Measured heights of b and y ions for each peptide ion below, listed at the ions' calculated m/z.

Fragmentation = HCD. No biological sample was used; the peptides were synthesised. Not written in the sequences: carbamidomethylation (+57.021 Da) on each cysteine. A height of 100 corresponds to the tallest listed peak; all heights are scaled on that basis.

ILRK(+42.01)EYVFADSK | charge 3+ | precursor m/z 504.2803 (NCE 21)
147.113	5	y1
227.175	4	b2
234.145	31	y2
277.195	4	b4++
284.142	14	y5++
333.676	8	y6++
341.716	17	b5++
349.172	4	y3
415.208	5	y7++
420.209	19	y4
423.248	41	b6++
472.782	39	b7++
546.316	9	b8++
553.382	1	b4
567.277	100	y5
639.348	19	b10++
642.833	31	y10++
666.346	35	y6
682.425	13	b5
699.375	41	y11++
829.409	13	y7
845.488	29	b6
944.556	16	b7

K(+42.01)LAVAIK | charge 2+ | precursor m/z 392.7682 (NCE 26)
147.113	28	y1
260.197	13	y2
284.197	23	b2
331.234	18	y3
355.234	33	b3
430.302	13	y4
454.302	7	b4
501.340	100	y5
525.340	14	b5
614.424	37	y6
638.424	3	b6

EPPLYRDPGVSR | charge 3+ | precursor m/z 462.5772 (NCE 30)
175.119	5	y1
258.150	3	y5++
262.151	2	y2
361.219	2	y3
393.714	13	y7++
418.241	6	y4
475.246	41	y8++
515.294	53	y5
531.788	31	y9++
580.315	100	y10++
630.321	2	y6

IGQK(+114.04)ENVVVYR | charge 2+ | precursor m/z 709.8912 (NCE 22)
175.119	24	y1
299.171	16	b3
338.182	61	y2
437.251	60	y3
536.319	43	y4
541.309	33	b4
560.809	20	y8++
624.838	68	y9++
635.388	9	y5
653.349	100	y10++
670.352	18	b5
749.430	40	y6
784.395	13	b6
878.473	56	y7
883.463	39	b7
982.532	37	b8
1081.600	43	b9
1120.611	42	y8
1244.663	15	b10

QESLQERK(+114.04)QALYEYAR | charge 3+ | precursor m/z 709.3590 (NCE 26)
175.119	3	y1
246.156	2	y2
258.108	13	b2
345.140	3	b3
351.166	1	y5++
409.219	10	y3
458.225	3	b4
538.262	14	y4
557.286	11	b8++
586.283	1	b5
621.315	3	b9++
628.325	3	y9++
656.834	4	b10++
701.325	56	y5
706.376	23	y10++
713.376	3	b11++
770.897	43	y11++
814.409	32	y6
834.926	56	y12++
871.427	4	b7
885.446	31	y7
891.468	22	y13++
934.984	100	y14++
976.479	1	b15++
999.506	15	y15++
1013.505	7	y8
1255.643	2	y9

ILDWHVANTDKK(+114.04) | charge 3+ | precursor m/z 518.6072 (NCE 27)
227.175	14	b2
261.156	9	y1
333.174	2	b5++
342.202	3	b3
389.251	5	y2
418.227	1	b7++
504.278	4	y3
513.770	22	y8++
605.325	5	y4
606.810	25	y9++
647.333	3	b11++
664.323	87	y10++
719.368	11	y5
720.865	100	y11++
790.405	29	y6
889.474	15	y7
1026.533	2	y8

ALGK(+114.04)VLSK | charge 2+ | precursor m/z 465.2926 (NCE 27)
147.113	5	y1
185.128	20	b2
234.145	12	y2
242.150	2	b3
344.721	2	y5++
347.229	7	y3
373.232	8	y6++
429.774	19	y7++
446.297	8	y4
484.288	3	b4
583.356	4	b5
688.435	10	y5
696.440	6	b6
745.457	100	y6
783.472	2	b7
858.541	4	y7

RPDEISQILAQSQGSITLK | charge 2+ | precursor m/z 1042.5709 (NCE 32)
147.113	38	y1
254.161	38	b2
260.197	50	y2
361.245	62	y3
369.188	56	b3
474.329	31	y4
561.361	19	y5
562.309	12	b10++
618.382	19	y6
826.405	25	b7
833.473	25	y8
939.489	88	b8
1032.568	25	y10
1052.573	69	b9
1123.611	50	b10
1145.652	31	y11
1251.669	100	b11
1338.701	31	b12
1466.760	19	b13
1523.781	19	b14

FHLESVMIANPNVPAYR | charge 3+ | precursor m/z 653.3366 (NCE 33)
175.119	28	y1
253.640	9	y4++
285.135	26	b2
303.174	1	y5++
338.182	5	y2
398.219	13	b3
408.722	36	y7++
409.219	25	y3
422.705	4	b7++
465.743	4	y8++
479.247	4	b8++
506.272	91	y4
527.261	9	b4
605.341	27	y5
614.293	8	b5
677.335	2	b12++
713.362	41	b6
716.374	3	y13++
719.383	23	y6
775.395	3	b14++
816.436	100	y7
844.402	62	b7
930.479	24	y8
957.486	17	b8
1001.516	11	y9
1028.523	12	b9
1114.600	3	y10
1142.566	5	b10